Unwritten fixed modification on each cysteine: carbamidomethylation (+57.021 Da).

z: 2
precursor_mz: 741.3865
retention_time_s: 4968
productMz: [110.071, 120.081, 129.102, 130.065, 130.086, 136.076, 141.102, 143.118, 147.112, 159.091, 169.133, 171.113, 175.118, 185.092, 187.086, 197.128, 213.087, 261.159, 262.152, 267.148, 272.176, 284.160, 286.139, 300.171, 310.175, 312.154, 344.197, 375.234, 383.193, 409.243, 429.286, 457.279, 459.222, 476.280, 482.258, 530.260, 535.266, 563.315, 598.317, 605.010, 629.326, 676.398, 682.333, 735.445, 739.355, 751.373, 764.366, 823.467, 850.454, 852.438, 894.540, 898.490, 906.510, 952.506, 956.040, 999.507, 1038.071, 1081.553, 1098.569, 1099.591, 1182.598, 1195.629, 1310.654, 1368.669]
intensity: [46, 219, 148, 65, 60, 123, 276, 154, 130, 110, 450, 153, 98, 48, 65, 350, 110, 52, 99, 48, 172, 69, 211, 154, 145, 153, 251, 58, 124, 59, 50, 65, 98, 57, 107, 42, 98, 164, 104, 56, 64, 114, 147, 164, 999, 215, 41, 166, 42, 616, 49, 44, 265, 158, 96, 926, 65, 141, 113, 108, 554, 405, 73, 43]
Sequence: IWTEEFLSTISR
Confidence: 0.99
Also possible: none
PTMs: none; Elemental formula: C68H104N16O21; Share of listed intensity explained: 22%; Backbone bonds with an ion: 11 of 11; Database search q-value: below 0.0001; From protein: inositol-polyphosphate 5-phosphatase (100117462, A0A7M7R1J6); Protein positions: 28-39; Taxon: Nasonia vitripennis; Precursor neutral mass: 1480.758 Da; Order not shown by the fragments: none
Peak labels: [(120.081, "imm F"), (159.091, "imm W"), (175.118, "y1+"), (262.152, "y2+"), (272.176, "a2+"), (300.171, "b2+"), (375.234, "y3+"), (476.280, "y4+"), (530.260, "b4+"), (563.315, "y5+"), (676.398, "y6+"), (823.467, "y7+"), (952.506, "y8+"), (1081.553, "y9+"), (1182.598, "y10+"), (1368.669, "y11+")]
Further peaks fit a co-eluting peptide: VADPVFLGFCISR (2+), giving b2+ 171.113, b3+ 286.139, b4+ 383.193, b5+ 482.258, y4+ 535.266, b6+ 629.326, y5+ 682.333, y6+ 739.355, y7+ 852.438, y8+ 999.507, y9+ 1098.569, y10+ 1195.629, y11+ 1310.654

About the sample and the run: The sample was sourced from Nasonia vitripennis. Digestion of the proteins employed trypsin. Run on Q Exactive HF.